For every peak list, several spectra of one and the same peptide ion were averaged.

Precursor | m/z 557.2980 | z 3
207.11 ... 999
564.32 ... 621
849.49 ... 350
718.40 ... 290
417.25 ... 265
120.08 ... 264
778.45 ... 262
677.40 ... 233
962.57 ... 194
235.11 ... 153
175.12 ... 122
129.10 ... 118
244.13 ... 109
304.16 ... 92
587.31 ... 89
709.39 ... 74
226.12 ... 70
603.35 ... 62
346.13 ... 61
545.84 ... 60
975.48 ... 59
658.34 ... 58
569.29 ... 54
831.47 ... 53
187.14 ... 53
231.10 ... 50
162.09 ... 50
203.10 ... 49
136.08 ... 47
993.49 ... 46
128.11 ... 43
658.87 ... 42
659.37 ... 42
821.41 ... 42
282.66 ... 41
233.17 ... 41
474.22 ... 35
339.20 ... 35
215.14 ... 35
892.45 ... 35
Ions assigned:
* 120.08 = Imm-F
* 175.12 = y1+
* 187.14 = internal-TL-CO
* 203.10 = internal-TE-CO
* 207.11 = a2+
* 215.14 = internal-TL
* 231.10 = internal-TE
* 235.11 = b2+
* 244.13 = internal-DK
* 282.66 = y4++
* 304.16 = y2+
* 339.20 = y5++
* 346.13 = internal-TED
* 417.25 = y3+
* 474.22 = internal-TEDK
* 545.84 = y9++
* 564.32 = y4+
* 603.35 = y10++
* 658.87 = y11-H2O++
* 659.37 = y11-H2O++ 13C
* 677.40 = y5+
* 709.39 = y12-H2O++
* 718.40 = y12++
* 778.45 = y6+
* 821.41 = b7+
* 831.47 = y7-H2O+
* 849.49 = y7+
* 892.45 = b8+
* 962.57 = y8+
* 975.48 = b9-H2O+
* 993.49 = b9+
Potential peptides:
- SFTEDKLATLFLER - firm
Calculated monoisotopic mass: 1668.8723 Da
Share of listed intensity explained: 89%
From protein: Ferroxidase HEPHL1 (HEPHL1, Q6MZM0)
Organism: Homo sapiens

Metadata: Species of origin: Homo sapiens. The fragments were produced by HCD.